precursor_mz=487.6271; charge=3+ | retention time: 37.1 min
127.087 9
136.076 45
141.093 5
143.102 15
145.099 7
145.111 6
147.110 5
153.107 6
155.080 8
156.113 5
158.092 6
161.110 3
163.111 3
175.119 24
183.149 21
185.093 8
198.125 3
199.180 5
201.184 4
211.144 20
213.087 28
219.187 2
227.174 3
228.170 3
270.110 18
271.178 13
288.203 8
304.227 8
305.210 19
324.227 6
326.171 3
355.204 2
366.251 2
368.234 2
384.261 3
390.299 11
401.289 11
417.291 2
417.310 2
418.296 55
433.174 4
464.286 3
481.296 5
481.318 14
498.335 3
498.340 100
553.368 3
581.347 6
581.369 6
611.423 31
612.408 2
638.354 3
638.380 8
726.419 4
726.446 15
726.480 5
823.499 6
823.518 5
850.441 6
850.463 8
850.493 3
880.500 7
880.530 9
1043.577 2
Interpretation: (itraq8)-IYGPDIPLLR
Chance of being right: 0.99
Modifications: an iTRAQ 8-plex tag on the N-terminus
Formula: C62[13C]7H113N16[15N]O17
Monoisotopic mass: 1459.8706 Da
Precursor error: -7.6 ppm
Share of listed intensity explained: 79%
Bonds covered: 9 of 9
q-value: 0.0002
Neutral mass: 1459.859 Da
Stretches of unproven order: none
Marked peaks: y1 (175.12), y2 (288.20), y3 (401.29), y4 (498.34), y5 (611.42), y6 (726.45), y7 (823.50), y8 (880.53), y9 (1043.58), b1 (418.30), b2 (581.37), b3 (638.38), b5 (850.46), y1-NH3 (158.09), y2-NH3 (271.18), y3-NH3 (384.26), y4-NH3 (481.32), a1 (390.30), a2 (553.37), int. GP-CO (127.09), int. GP (155.08), int. IP-CO (183.15), int. PD-CO (185.09), int. LL-CO (199.18), int. IP (211.14), int. PD (213.09), int. LL (227.17), int. GPD (270.11), int. IPL (324.23), int. PDI (326.17), int. YGPD (433.17), immonium Y (136.08), intact tag (305.21)

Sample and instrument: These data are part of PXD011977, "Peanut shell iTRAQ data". Organism of origin: Arachis hypogaea. Digest: trypsin. Data were collected on TripleTOF 5600.